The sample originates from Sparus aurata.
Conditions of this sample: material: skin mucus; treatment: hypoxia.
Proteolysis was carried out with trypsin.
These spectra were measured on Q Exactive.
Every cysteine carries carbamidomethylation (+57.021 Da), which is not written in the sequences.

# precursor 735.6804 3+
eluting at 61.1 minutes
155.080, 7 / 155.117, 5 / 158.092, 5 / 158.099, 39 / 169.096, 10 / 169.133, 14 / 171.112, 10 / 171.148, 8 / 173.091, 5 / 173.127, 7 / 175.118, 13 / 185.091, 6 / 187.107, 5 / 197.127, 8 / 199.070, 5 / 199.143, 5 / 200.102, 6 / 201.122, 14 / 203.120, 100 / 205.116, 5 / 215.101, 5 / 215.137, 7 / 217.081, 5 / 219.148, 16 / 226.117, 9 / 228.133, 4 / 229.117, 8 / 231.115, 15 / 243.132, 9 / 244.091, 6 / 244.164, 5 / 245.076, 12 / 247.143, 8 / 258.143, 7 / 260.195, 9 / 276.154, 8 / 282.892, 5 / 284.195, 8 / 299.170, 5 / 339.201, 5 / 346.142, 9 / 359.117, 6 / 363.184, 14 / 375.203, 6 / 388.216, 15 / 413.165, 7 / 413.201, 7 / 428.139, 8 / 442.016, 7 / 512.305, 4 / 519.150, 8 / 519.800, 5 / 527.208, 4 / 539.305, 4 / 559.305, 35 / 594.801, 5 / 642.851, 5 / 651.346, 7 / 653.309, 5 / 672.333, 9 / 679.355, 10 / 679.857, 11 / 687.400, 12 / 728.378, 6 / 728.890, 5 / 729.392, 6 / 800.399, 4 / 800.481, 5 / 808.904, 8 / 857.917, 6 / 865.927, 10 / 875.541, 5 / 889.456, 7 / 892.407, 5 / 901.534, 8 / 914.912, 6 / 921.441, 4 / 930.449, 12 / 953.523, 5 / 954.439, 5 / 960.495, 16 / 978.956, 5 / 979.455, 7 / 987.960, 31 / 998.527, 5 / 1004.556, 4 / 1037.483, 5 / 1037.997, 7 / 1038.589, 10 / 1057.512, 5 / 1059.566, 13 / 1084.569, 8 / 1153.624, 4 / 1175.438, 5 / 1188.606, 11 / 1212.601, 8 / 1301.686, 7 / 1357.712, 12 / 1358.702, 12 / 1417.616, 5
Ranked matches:
1. MVDENCVGFDHTIKPVSEK: 0.99
PTMs: only the fixed ones | Formula: C94H149N25O32S2 | Mass error: -2.2 ppm | Bonds covered: 14 of 18 | Source protein: Multifunctional protein CAD (CAD, A0A671UBA5) | Residues: 794-812 | Residues the ladder does not order: M1-V2, G8-F9, P15-V16, E18-K19
Peak identities:
ion	m/z
y_3-H2O++	173.091
a_2	203.120
b_2	231.115
y_2-H2O	258.143
y_2	276.154
b_3	346.142
internal DEN	359.117
y_3	363.184
internal PVSE	413.201
internal DENC	519.150
y_9++	519.800
y_5	559.305
y_12++	679.355
y_12++ iso1	679.857
y_6	687.400
y_13++	728.890
y_13++ iso1	729.392
y_7	800.481
y_14++	808.904
y_15++	865.927
y_8	901.534
y_16-H2O++	921.441
y_16++	930.449
y_17-H2O++	978.956
y_17-NH3++	979.455
y_17++	987.960
y_9	1038.589
y_10	1153.624
y_12	1357.712